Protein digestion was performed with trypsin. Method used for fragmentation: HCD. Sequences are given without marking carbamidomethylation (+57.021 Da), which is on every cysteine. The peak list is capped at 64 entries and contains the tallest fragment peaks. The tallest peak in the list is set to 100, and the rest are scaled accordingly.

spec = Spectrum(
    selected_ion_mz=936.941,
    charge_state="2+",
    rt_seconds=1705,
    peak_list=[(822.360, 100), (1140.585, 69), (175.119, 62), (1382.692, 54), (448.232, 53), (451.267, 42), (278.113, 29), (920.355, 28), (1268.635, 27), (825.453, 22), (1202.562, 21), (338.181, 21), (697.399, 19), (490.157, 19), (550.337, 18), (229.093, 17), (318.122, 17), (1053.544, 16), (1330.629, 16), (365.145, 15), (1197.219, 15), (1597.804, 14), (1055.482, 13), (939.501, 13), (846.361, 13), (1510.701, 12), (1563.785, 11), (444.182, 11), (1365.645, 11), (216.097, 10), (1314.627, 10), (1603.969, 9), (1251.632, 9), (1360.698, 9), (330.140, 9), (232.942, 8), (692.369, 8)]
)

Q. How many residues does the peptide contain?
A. A total of 15 residues.

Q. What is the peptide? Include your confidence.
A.
- NNTNVQFNSELNWHR (99%)

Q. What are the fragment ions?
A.
y1: 175.119
b2: 229.093
b3: 330.140
b4: 444.182
y8: 1055.482
y9: 1202.562
y10: 1330.629

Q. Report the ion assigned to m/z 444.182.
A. That's b4 at m/z 444.182, in other words the first 4 residues (NNTN), charge 1+.